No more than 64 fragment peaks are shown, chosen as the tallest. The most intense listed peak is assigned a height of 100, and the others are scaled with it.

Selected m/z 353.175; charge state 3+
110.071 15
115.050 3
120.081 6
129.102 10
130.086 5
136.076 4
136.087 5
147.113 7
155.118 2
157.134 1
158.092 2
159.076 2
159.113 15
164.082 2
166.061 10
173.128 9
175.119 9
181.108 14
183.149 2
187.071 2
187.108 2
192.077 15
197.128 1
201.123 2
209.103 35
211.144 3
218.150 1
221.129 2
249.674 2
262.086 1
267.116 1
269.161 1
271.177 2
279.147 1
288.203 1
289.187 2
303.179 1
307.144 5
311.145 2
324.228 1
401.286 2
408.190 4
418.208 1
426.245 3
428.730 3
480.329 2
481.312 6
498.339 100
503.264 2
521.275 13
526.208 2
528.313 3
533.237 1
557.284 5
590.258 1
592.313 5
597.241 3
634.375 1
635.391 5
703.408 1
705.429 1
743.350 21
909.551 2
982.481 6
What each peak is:
* 147.11 = y1 +K
* 218.15 = y2 +A
* 289.19 = y3 +A
* 426.25 = y4 +H
* 557.28 = y5 +M
* 279.15 = y5^2
* 743.35 = y7 +GE
* 115.05 = b2 +GG
* 129.10 = y1-18
* 130.09 = y1-17
* 201.12 = y2-17
* 271.18 = y3-18
* 982.48 = y10-18
* 110.07 = imm H
Leading candidate: GGSLGEMHAAK
Estimated probability: 99%
Modifications: none
Elemental formula: C43H72N14O15S
Matched intensity: 21%
Backbone bonds with an ion: 7 of 10
Measured neutral mass: 1056.503 Da
Order not shown by the fragments: S3-L4, G5-E6

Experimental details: Proteins were digested with trypsin. Instrument used: Orbitrap Exploris 480.